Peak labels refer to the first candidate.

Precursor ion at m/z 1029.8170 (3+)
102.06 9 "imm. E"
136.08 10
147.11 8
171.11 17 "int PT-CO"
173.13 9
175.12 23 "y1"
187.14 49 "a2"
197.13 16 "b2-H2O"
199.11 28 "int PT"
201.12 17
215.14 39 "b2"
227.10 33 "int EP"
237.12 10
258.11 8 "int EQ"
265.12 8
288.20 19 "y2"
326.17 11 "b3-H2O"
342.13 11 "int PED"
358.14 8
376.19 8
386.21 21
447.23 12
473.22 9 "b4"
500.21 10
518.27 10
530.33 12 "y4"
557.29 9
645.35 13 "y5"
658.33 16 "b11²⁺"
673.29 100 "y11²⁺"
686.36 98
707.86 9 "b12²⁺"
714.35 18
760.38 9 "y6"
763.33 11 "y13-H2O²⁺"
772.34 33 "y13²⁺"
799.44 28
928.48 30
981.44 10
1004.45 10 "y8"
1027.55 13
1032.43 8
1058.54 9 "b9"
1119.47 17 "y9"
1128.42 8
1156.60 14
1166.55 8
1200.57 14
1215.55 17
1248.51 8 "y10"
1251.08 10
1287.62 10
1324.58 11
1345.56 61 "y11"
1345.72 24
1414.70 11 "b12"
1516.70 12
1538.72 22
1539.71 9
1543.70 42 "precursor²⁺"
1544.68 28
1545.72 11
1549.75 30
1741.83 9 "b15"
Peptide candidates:
1. LTEENTTLREQVEPTPEDEDDDIELR with an M+1 precursor | 90%
Modifications: none
Matched intensity: 53%
Bond coverage: 15 of 25
Species: Homo sapiens
Precursor neutral mass: 3086.429 Da (M+1 peak)

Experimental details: The analysed material came from Homo sapiens. For digestion, trypsin was used. MS/MS fragmentation: HCD.